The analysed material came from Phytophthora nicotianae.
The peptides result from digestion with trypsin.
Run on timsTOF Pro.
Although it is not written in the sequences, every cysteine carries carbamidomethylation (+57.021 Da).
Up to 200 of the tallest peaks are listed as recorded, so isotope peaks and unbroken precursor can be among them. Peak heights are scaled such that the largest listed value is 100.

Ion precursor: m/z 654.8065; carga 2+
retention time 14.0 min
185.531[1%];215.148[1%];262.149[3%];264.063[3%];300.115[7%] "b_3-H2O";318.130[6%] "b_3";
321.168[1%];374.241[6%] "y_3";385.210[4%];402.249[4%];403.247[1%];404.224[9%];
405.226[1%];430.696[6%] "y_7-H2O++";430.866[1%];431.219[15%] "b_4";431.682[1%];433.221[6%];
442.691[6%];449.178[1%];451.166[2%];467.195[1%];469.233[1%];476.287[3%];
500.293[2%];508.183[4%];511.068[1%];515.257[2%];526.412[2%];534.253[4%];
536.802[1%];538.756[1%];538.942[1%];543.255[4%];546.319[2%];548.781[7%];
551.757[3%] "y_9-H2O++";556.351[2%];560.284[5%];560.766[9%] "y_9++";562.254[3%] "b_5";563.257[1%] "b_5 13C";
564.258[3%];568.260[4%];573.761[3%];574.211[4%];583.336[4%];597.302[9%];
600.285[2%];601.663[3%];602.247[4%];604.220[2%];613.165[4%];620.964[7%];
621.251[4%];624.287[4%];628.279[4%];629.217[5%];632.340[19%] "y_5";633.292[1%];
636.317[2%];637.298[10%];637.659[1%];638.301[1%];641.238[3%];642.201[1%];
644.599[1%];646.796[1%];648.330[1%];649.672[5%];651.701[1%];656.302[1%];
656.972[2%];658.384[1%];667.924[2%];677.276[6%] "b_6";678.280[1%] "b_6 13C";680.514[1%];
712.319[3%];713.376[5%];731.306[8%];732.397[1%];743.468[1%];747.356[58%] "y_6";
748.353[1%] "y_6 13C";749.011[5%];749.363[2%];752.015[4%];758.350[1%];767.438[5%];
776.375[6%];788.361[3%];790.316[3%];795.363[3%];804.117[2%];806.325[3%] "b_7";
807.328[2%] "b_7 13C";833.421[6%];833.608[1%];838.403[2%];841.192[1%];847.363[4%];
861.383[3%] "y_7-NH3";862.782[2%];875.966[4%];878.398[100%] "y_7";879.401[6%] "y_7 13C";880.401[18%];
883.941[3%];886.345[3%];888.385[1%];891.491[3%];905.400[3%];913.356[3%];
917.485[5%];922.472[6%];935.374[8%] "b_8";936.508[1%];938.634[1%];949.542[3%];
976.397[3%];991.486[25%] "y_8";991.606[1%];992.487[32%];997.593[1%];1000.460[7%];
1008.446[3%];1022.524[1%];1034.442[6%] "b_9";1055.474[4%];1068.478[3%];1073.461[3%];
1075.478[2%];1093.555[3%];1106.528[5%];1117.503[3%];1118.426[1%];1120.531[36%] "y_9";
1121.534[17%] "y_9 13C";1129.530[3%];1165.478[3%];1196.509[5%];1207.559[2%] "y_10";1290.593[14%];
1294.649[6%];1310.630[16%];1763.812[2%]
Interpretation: TSEIMDEEVQK 99%
Elemental formula: C53H89N13O23S; Error: +5.3 ppm; Matched intensity: 45%; Backbone bonds with an ion: 9 of 10; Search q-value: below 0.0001; Residues the ladder does not order: Q10-K11